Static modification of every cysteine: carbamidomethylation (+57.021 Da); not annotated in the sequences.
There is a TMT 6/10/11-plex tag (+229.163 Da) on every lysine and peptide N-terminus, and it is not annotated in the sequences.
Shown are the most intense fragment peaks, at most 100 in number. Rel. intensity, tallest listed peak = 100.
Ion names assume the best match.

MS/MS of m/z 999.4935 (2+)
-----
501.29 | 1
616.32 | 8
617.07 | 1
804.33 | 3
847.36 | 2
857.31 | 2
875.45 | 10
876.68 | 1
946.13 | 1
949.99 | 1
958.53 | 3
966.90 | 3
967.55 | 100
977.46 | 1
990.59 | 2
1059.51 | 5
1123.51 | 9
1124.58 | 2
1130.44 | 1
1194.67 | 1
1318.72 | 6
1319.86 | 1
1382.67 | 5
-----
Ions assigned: y10 = 1123.51, y13 = 1382.67, b3 = 501.29, b4 = 616.32, b6 = 804.33, b7 = 875.45, p-H2O++ = 990.59, y10 M+1 = 1124.58
Top candidate: GTIDSTAPPNASSM(+15.99)TFR - 90%
Mods: oxidation on M14; Formula: C81[13C]4H137N22[15N]O30S; Calculated monoisotopic mass: 1996.9727 Da; Matched intensity: 23%; Bond coverage: 4 of 16; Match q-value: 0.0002; Taxon: Paratrimastix pyriformis; Order not fixed by the main ion series: G1-I3, S5-T6, P8-R17

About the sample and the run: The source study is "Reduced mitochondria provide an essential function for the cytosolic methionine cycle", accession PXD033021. The sample under study is from Paratrimastix pyriformis. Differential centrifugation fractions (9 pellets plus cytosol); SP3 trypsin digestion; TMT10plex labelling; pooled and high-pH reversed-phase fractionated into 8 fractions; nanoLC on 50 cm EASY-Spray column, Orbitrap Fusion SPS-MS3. Proteins were digested with trypsin. MS2 spectra: CID, acquired on Orbitrap Fusion. MS2 resolution: low (0.5 m/z tolerance).